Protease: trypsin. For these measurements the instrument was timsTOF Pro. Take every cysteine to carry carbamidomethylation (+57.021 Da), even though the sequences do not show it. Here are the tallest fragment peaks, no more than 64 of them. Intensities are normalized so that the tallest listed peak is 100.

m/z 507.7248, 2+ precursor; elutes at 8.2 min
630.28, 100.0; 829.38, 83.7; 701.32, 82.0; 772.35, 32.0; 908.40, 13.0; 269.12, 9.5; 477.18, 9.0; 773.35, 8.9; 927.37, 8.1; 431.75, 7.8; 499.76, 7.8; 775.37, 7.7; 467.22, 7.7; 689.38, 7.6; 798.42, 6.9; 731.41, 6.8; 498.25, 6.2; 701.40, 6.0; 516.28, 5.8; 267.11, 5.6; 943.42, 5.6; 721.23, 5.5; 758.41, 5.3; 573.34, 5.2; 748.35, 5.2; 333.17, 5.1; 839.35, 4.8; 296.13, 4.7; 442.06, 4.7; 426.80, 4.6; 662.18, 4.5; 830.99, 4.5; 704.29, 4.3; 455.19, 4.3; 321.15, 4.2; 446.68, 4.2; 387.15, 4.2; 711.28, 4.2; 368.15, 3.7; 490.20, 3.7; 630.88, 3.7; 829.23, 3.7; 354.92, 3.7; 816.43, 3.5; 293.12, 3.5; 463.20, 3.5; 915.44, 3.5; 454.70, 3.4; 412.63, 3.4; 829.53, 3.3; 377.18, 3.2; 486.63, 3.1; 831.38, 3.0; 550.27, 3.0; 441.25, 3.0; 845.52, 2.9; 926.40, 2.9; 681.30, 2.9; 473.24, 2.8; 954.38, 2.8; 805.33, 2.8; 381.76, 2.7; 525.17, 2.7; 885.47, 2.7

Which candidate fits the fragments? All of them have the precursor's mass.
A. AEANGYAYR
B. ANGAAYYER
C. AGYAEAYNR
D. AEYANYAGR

ANGAAYYER, listed as B.

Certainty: 90%
Assigned peaks: 630.28 y4; 829.38 y7; 701.32 y5; 772.35 y6; 467.22 y3; 943.42 y8; 296.13 b4-H2O; 368.15 b5-NH3; 463.20 y8-H2O 2+; 926.40 y8-NH3